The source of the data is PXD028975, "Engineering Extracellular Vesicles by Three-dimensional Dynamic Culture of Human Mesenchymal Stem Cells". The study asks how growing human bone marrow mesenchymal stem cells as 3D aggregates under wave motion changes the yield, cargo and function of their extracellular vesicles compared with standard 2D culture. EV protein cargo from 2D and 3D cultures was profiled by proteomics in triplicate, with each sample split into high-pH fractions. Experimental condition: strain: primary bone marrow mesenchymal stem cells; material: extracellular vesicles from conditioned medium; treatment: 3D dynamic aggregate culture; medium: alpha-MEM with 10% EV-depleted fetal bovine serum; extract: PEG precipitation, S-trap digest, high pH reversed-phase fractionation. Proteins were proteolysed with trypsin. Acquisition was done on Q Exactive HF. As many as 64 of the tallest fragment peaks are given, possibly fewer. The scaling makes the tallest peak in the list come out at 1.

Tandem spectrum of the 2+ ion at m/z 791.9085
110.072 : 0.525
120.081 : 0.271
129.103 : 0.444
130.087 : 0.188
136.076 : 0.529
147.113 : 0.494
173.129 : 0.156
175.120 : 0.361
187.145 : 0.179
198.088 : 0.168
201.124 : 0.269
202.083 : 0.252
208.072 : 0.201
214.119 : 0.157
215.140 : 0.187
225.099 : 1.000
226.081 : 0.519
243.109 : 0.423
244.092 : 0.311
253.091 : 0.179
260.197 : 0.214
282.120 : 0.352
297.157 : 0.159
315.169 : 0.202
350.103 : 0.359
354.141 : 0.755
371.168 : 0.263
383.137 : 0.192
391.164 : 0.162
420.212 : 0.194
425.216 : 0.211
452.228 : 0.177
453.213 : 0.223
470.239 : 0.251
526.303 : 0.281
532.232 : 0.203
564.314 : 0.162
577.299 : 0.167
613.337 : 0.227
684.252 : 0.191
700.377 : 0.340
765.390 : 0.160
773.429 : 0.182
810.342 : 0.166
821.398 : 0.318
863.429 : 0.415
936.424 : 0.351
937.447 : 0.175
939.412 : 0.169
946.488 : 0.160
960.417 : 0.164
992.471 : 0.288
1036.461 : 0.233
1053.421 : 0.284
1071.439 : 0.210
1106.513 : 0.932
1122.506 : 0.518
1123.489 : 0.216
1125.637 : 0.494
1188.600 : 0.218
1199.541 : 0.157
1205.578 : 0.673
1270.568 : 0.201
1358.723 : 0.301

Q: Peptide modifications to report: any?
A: None.

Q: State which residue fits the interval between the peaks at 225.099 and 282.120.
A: The spacing of 57.021 matches glycine (G), whose residue mass is 57.021.

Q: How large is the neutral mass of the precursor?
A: Neutral mass: 1581.802 Da; formula: (m/z − 1.00728) × 2.

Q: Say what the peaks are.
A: 147.11 [y1 +K]; 420.21 [y4 +GTD]; 946.49 [y9]; 1358.72 [y13]; 225.10 [b2 +SH]; 282.12 [b3 +G]; 937.45 [b9]; 129.10 [y1-H2O]; 130.09 [y1-NH3]; 110.07 [imm(H)]

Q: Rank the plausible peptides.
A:
1. SHGLELNADILGTDK (99%)

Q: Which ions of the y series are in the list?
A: y1, y4, y9 and y13.

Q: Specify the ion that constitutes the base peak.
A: You are looking at b2 at m/z 225.099, which corresponds to the first 2 residues (SH), charge 1+.

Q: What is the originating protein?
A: Apolipoprotein B-100 (APOB, P04114), residues 1621 to 1635.

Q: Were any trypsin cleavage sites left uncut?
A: No missed sites.